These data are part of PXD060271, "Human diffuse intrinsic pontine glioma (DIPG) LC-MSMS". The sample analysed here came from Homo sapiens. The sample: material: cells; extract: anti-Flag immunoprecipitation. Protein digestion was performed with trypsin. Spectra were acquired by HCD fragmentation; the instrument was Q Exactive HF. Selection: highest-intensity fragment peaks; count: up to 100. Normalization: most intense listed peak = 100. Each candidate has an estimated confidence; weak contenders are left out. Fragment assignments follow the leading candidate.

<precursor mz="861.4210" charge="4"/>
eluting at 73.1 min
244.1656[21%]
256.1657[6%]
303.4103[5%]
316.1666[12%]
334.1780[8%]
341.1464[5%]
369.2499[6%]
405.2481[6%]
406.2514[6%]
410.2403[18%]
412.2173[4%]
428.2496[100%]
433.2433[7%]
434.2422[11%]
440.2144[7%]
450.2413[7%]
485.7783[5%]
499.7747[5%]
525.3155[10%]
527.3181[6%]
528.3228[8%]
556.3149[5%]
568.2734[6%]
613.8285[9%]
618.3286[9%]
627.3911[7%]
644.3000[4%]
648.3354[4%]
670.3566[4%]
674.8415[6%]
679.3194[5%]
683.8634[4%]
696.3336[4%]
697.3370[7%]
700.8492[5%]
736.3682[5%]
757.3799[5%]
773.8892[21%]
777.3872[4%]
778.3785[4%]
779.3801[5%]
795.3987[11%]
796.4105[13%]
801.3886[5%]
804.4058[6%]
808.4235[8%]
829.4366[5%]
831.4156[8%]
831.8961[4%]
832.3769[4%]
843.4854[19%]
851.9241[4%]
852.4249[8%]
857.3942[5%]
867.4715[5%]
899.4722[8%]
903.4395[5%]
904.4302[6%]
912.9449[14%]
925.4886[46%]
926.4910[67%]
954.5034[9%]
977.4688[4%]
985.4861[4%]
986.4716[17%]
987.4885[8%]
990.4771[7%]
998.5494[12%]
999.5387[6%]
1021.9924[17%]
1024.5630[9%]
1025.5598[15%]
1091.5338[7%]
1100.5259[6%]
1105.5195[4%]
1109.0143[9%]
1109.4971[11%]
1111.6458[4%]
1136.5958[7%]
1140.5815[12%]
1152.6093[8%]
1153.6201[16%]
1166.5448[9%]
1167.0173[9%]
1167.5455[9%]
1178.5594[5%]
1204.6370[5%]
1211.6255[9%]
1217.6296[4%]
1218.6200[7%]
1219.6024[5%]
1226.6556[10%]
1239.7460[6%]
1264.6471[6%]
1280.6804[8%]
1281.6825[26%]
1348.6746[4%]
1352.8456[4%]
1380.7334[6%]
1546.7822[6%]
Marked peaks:
ion	m/z
y4	525.32
y8	867.47
y8²⁺	434.24
y9	954.50
y10	1140.58
y11	1211.63
y12	1348.67
y12²⁺	674.84
y14	1546.78
y14²⁺	773.89
y15²⁺	831.42
y16²⁺	912.94
y17²⁺	986.47
y18²⁺	1021.99
y19²⁺	1109.01
y20²⁺	1166.54
b3	405.25
b5	670.36
b8	899.47
b8²⁺	450.24
b9	998.55
b9²⁺	499.77
b10	1111.65
b10²⁺	556.31
b11	1226.66
b11²⁺	613.83
b12²⁺	700.85
b13²⁺	736.37
y16-NH3²⁺	904.43
y17-H2O²⁺	977.47
b14-NH3²⁺	801.39
Top hit: LKYQHTGAVLDC(pam)AFYDPTHAWSGGLDHQLK
Est. probability: 0.90
Modified residues: propionamide on C12
Mass error: -0.4 ppm
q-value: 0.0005
Protein: Mitotic checkpoint protein BUB3 (BUB3, O43684)
Position in protein: 51-80
Taxon: Homo sapiens